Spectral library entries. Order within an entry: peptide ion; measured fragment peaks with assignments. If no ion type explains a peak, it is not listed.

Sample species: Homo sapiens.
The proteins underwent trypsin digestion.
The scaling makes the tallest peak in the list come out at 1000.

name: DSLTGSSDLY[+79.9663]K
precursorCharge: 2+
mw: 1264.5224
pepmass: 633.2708
#M/Z;rel. int.;Ion
316.150;111;b3
417.204;168;b4
475.702;127;y8++
503.226;107;y3
618.254;140;y4
624.265;321;parent-H2O++
705.287;588;y5
792.319;376;y6
849.343;851;y7
932.375;113;y8-H2O
950.387;1000;y8
END
Confidence: very strong

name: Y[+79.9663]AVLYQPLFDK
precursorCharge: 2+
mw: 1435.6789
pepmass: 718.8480
#M/Z;rel. int.;Ion
287.082;196;a2
315.073;123;b2
386.148;390;a3
409.210;130;y3
414.139;353;b3
455.736;94;y7++
504.279;130;y4-H2O
527.230;375;b4
561.817;97;y9++
562.323;114;y9++ iso1
619.349;516;y5
662.292;93;a5
690.285;163;b5
730.377;173;y6-NH3
747.409;358;y6
801.333;121;b6-NH3
818.343;116;b6
910.470;1000;y7
1023.553;641;y8
1175.560;104;b9
END
Confidence: very strong